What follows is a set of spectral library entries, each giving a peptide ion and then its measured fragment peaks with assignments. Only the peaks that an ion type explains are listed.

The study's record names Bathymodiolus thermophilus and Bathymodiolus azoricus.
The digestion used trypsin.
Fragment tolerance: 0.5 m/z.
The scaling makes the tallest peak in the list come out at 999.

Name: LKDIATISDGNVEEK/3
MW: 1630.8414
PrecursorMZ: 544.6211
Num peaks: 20
378.3 123 b7^2+
395.9 127 y7^2+
421.8 207 b8^2+
439.4 579 y8^2+
470.4 278 b4
479.4 774 b9^2+
495.9 232 y9^2+
513.4 178 a5
581.9 172 y11^2+
618.4 169 y5
624.4 170 b6-H2O
642.3 395 b6
675.4 641 y6
676.6 134 y6 M+1
743.6 144 b14^2+
755.5 414 b7
790.4 470 y7
842.5 211 b8
877.3 999 y8
878.4 169 y8 M+1
How sure: 0.99

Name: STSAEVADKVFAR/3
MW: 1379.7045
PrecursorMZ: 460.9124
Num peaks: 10
189.1 65 b2
310.9 48 y5^2+
393.4 72 y3
445.2 66 b9^2+
453.4 92 y8^2+
455.1 226 precursor-H2O^3+
492.4 39 y4
494.8 43 b10^2+
553.5 101 y10^2+
597.0 999 y11^2+
How sure: 0.90

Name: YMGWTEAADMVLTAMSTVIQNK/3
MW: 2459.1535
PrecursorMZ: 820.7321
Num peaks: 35
261.2 44 y2
371.3 30 y3-H2O
372.3 55 y3-NH3
389.3 105 y3
485.3 23 y4-NH3
502.4 253 y4
503.4 22 y4 M+1
538.2 34 b4
601.5 95 y5
628.3 30 b11^2+
684.8 34 b12^2+
702.5 106 y6
718.5 24 y13^2+
726.5 48 b13-H2O^2+
735.4 54 b13^2+
762.0 440 b14-H2O^2+
789.5 88 y7
790.6 36 y7 M+1
836.5 170 b15^2+
880.0 113 b16^2+
903.5 44 y8-NH3
910.5 31 b8
920.5 97 y8
921.5 163 b17-H2O^2+
961.9 67 y18^2+
971.0 999 b18-H2O^2+
979.9 187 b18^2+
991.4 28 y9
1036.5 551 b19^2+
1083.7 67 y20^2+
1092.6 35 y10
1156.3 39 b10
1157.6 87 b21^2+
1255.3 96 b11
1256.4 32 b11 M+1
How sure: 0.90